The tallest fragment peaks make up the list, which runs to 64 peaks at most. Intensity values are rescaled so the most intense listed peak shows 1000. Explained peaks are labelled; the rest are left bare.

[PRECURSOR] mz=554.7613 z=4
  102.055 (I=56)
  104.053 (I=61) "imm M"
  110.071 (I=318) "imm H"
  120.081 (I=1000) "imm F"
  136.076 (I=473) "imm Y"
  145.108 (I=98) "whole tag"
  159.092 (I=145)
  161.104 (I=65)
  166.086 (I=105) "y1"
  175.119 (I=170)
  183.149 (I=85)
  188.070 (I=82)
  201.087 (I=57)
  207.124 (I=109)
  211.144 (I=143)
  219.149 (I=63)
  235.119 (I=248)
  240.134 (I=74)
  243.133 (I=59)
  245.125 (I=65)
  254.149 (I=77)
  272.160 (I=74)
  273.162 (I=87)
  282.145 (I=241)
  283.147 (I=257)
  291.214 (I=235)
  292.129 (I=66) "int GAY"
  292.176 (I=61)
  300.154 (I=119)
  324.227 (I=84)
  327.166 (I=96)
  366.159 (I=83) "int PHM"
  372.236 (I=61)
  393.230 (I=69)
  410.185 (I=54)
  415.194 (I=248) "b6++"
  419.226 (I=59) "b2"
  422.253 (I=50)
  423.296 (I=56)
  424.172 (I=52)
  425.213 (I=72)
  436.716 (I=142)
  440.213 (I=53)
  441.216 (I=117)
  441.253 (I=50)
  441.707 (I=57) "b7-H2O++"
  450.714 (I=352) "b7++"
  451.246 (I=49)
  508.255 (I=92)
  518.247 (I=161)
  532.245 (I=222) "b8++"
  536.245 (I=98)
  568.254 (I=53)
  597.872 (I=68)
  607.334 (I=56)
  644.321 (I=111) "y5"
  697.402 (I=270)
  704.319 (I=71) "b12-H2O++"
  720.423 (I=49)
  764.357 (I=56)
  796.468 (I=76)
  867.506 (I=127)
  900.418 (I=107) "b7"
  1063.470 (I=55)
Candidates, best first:
1. [+144.1021]-HHHTDGAYFGTGFPHMLF - medium, 70%

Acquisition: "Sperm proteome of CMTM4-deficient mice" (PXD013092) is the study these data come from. Sample species: Mus musculus. Experimental condition: material: sperm; itraq mix: Cmtm4 knockout and wild type. Proteins were digested with trypsin. Instrument | Q Exactive.